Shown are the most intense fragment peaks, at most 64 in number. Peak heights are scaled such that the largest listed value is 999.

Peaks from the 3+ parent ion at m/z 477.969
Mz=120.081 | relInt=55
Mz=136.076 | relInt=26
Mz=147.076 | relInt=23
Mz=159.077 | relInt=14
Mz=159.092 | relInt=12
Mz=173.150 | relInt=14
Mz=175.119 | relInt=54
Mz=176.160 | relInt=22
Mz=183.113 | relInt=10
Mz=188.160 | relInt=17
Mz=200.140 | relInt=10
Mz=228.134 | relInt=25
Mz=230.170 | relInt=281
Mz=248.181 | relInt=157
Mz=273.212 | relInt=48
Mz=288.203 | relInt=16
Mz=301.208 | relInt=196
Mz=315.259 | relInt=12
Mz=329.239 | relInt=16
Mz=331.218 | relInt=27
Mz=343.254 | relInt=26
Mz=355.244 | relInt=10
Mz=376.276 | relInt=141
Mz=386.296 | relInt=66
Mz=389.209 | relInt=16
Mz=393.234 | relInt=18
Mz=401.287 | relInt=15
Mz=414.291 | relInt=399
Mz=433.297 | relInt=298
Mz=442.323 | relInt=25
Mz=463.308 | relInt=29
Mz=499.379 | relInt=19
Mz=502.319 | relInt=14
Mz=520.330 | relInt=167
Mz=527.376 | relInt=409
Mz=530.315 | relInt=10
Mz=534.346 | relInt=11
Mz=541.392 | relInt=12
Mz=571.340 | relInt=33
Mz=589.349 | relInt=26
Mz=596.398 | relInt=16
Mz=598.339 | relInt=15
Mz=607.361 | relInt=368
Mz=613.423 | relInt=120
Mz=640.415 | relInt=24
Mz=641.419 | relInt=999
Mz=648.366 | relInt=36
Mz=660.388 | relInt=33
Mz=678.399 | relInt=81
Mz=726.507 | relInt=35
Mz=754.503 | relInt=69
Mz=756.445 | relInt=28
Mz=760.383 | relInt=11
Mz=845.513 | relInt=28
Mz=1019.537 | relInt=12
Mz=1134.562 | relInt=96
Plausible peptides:
#1 (tmt)-ALLNIASSGK(tmt) 0.99
Modifications: a TMT 6/10/11-plex tag on the N-terminus and a TMT 6/10/11-plex tag on K10 | Formula: C58[13C]8H116N14[15N]2O18 | Share of listed intensity explained: 80% | Cleavages seen: 9 of 9 | Neutral mass: 1430.885 Da | Stretches of unproven order: none
Peak assignments:
159.077,AS internal
200.140,LN-CO internal
228.134,LN internal
230.170,cleaved tag
273.212,a1
301.208,b1
376.276,y1
386.296,a2
414.291,b2
433.297,y2
499.379,a3
502.319,y3-H2O
520.330,y3
527.376,b3
589.349,y4-H2O
607.361,y4
613.423,a4
641.419,b4
660.388,y5-H2O
678.399,y5
726.507,a5
754.503,b5

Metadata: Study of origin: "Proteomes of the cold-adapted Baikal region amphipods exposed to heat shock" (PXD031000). The study compares the proteome response to acute heat shock in three amphipod species, two cold-adapted endemics and one widespread Holarctic species. Animals acclimated at 6 °C were exposed to 24.6 °C or kept at 6 °C for 24 h, with additional pre-exposure controls and a pooled reference, multiplexed by TMT 10-plex labelling. Sample conditions: organism: Eulimnogammarus verrucosus; material: whole body; mixed conditions: heat shock (24.6 °C, 24 h), control 6 °C before and after exposition, pooled reference. enzyme=trypsin. The instrument used was Q Exactive. Peaks come from MaxQuant's processed lists, in which most multiply charged fragments are given as 1+.